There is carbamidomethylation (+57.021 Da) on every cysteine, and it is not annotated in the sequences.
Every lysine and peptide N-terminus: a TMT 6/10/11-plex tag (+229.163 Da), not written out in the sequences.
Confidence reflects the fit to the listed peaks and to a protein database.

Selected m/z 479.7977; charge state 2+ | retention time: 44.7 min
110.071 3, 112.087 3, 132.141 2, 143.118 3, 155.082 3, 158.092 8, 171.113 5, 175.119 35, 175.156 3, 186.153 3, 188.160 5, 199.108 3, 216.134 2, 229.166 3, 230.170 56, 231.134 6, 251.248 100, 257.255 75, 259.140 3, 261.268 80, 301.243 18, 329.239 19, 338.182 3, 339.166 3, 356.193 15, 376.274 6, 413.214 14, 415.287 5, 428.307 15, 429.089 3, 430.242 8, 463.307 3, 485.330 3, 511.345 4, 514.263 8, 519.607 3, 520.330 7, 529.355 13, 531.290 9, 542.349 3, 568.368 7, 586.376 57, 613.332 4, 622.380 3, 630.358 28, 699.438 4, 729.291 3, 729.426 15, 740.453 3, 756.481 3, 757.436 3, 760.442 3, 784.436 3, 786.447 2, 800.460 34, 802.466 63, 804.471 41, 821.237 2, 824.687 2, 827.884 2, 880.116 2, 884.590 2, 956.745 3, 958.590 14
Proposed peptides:
- VVTGPTR [almost certain, 99%]
Mods: only the fixed ones; Chemical formula: C39[13C]4H76N11[15N]O12; Mass error: -0.2 ppm; Bond coverage: 5 of 6; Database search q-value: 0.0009; Source protein: Tektin (MGAL_10B025588, A0A8B6GPN2); Residues: 4-10
Explained peaks: R-NH3 immonium at 112.087, y1-NH3 at 158.092, y1 at 175.119, tag ion at 230.170, y2-NH3 at 259.140, a1 at 301.243, b1 at 329.239, y3-NH3 at 356.193, y4-NH3 at 413.214, b2 at 428.307, y4 at 430.242, b3-H2O at 511.345, y5-NH3 at 514.263, b3 at 529.355, y5 at 531.290, b4-H2O at 568.368, b4 at 586.376, y6-NH3 at 613.332, y6 at 630.358, parent at 958.590

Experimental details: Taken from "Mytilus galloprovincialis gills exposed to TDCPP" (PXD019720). Taxon: Mytilus galloprovincialis. Sample details: run type: fraction series; material: gills; mixed conditions: control, solvent control (acetone) and TDCPP 10 µg/L at 7 and 28 days; extract: high pH reversed-phase peptide fraction; fraction: fraction 6. The digestion used trypsin. Instrument = LTQ Orbitrap Elite.